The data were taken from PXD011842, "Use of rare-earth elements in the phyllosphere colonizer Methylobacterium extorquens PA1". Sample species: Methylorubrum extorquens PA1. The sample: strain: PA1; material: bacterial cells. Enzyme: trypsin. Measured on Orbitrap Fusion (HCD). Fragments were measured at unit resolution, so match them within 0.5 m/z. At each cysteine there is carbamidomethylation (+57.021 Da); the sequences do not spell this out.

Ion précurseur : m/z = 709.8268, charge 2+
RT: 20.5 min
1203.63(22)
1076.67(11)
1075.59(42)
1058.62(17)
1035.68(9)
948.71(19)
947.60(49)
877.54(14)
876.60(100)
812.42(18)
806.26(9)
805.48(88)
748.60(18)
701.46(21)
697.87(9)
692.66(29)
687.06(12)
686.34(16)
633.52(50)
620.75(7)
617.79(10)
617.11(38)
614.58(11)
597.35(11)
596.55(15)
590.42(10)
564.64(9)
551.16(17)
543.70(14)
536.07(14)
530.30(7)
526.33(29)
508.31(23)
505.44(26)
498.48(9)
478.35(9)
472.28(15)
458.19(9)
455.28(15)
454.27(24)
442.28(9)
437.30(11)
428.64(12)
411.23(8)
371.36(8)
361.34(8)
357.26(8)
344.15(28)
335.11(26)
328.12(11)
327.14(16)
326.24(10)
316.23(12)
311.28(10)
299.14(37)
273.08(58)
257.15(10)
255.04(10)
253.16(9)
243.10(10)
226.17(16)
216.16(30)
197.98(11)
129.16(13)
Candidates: {"TNGAQAAGDQGLCR": "confident"}
PTMs: only the fixed ones
Share of listed intensity explained: 57%
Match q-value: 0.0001
Observed mass: 1417.639 Da
Peak assignments:
1203.63(22) (y12)
1076.67(11) (y10+i)
1075.59(42) (y10)
1058.62(17) (y10-NH3)
1035.68(9) (?)
948.71(19) (y9+i)
947.60(49) (y9)
877.54(14) (y8+i)
876.60(100) (y8)
812.42(18) (?)
806.26(9) (?)
805.48(88) (y7)
748.60(18) (y6)
701.46(21) (?)
697.87(9) (?)
692.66(29) (?)
687.06(12) (?)
686.34(16) (?)
633.52(50) (y5)
620.75(7) (?)
617.79(10) (?)
617.11(38) (?)
614.58(11) (b7)
597.35(11) (?)
596.55(15) (?)
590.42(10) (?)
564.64(9) (?)
551.16(17) (?)
543.70(14) (?)
536.07(14) (?)
530.30(7) (?)
526.33(29) (b6-NH3)
508.31(23) (?)
505.44(26) (y4)
498.48(9) (?)
478.35(9) (?)
472.28(15) (b5)
458.19(9) (?)
455.28(15) (?)
454.27(24) (b5-H2O)
442.28(9) (?)
437.30(11) (?)
428.64(12) (?)
411.23(8) (?)
371.36(8) (?)
361.34(8) (?)
357.26(8) (?)
344.15(28) (b4)
335.11(26) (y2)
328.12(11) (?)
327.14(16) (b4-NH3)
326.24(10) (b4-H2O)
316.23(12) (a4)
311.28(10) (?)
299.14(37) (?)
273.08(58) (b3)
257.15(10) (?)
255.04(10) (?)
253.16(9) (?)
243.10(10) (?)
226.17(16) (?)
216.16(30) (b2)
197.98(11) (?)
129.16(13) (?)